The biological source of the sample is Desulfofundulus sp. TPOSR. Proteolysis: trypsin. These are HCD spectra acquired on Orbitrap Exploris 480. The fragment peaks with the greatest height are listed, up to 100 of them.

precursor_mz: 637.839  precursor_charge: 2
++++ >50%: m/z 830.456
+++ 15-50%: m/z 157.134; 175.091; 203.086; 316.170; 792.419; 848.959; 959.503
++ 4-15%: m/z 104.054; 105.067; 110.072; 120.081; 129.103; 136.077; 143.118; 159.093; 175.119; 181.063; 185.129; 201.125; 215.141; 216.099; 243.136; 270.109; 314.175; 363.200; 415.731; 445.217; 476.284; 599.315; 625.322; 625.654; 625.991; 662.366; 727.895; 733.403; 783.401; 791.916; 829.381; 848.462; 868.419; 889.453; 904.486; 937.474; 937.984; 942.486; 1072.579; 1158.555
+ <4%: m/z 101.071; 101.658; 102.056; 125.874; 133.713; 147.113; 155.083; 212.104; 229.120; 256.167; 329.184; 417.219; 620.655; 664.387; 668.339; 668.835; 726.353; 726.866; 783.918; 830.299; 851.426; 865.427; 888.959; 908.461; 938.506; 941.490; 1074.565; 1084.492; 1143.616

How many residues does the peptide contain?
Number of residues: 11.

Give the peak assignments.
175.119: y1 +R
363.200: y3 +TS
476.284: y4 +I
662.366: y5 +W
733.403: y6 +A
830.456: y7 +P
415.731: y7(2+)
959.503: y8 +E
1072.579: y9 +L
1143.616: y10 +A
203.086: b2 +MA
316.170: b3 +L
445.217: b4 +E
941.490: y8-H2O
175.091: a2
417.219: a4
157.134: int(AL-CO)
185.129: int(AL)
215.141: int(IT)
243.136: int(LE)
314.175: int(ALE)
102.056: E immonium
104.054: M immonium
159.093: W immonium

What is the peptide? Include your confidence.
MALEPAWITSR
Probability: 90%

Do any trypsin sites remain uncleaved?
None.

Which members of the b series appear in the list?
b2, b3 and b4.

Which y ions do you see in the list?
y1, y3, y4, y5, y6, y7, y8, y9 and y10.

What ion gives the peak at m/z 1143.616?
m/z 1143.616 = y10; the last 10 residues (ALEPAWITSR), charge 1+.